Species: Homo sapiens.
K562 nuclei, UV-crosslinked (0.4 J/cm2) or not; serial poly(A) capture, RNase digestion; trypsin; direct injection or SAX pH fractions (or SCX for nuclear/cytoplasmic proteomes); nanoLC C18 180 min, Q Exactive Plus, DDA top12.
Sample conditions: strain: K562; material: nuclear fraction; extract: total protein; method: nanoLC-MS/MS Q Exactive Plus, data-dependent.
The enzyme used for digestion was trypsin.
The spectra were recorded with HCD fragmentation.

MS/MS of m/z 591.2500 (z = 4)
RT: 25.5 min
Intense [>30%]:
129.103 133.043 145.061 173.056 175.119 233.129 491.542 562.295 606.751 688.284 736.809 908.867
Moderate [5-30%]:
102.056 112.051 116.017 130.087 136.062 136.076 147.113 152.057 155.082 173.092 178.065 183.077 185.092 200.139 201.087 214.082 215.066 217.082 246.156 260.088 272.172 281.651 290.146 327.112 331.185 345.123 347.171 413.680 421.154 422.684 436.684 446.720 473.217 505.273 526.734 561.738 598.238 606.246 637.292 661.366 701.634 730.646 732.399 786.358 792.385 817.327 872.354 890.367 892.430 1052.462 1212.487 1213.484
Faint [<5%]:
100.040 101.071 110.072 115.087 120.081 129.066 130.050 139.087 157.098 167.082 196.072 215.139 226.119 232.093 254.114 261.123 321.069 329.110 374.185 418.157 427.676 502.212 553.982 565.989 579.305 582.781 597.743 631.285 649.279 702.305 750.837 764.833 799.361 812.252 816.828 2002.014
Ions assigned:
175.119: y1
290.146: y2
505.273: y4
562.295: y5
281.651: y5^2
661.366: y6
331.185: y6^2
732.399: y7
892.430: y8
446.720: y8^2
1052.462: y9
526.734: y9^2
1212.487: y10
606.751: y10^2
688.284: y11^2
736.809: y12^2
491.542: y12^3
816.828: y13^2
908.867: y15^2
606.246: y15^3
701.634: y18^3
730.646: y19^3
173.056: b2
260.088: b3
418.157: b5
890.367: b9
597.743: y10-18^2
598.238: y10-17^2
329.110: b4-18
872.354: b9-18
436.684: b9-18^2
145.061: a2
232.093: a3
129.103: int(VG-28)
157.098: int(VG)
167.082: int(PS-18)
185.092: int(PS)
200.139: int(AK)
233.129: int(PY-28)
261.123: int(PY)
321.069: int(C[Carbamidomethyl]C[Carbamidomethyl])
327.112: int(PSC[Carbamidomethyl]-18)
345.123: int(PSC[Carbamidomethyl])
421.154: int(C[Carbamidomethyl]PY)
473.217: int(KPSC[Carbamidomethyl])
812.252: int(PYC[Carbamidomethyl]C[Carbamidomethyl]C[Carbamidomethyl]A)
133.043: imm. C(cam)
136.076: imm. Y
817.327: y13^2 isotope
1213.484: y10 isotope
Leading candidate: N[Deamidated]GSSAKPSC[Carbamidomethyl]PYC[Carbamidomethyl]C[Carbamidomethyl]C[Carbamidomethyl]AVGSKDR (confidence 0.99)
Mods: deamidation on N1, carbamidomethylation on C9, carbamidomethylation on C12, carbamidomethylation on C13 and carbamidomethylation on C14 | Chemical formula: C92H148N30O35S4 | Monoisotopic mass: 2360.9606 Da | Bond coverage: 16 of 20 | Source protein: Protein HIRA (HIRA, P54198) | Residues: 287-307 | Organism: Homo sapiens | Measured neutral mass: 2360.971 Da | Stretches of unproven order: N1-G2, S4-A5, P7-S8, S18-K19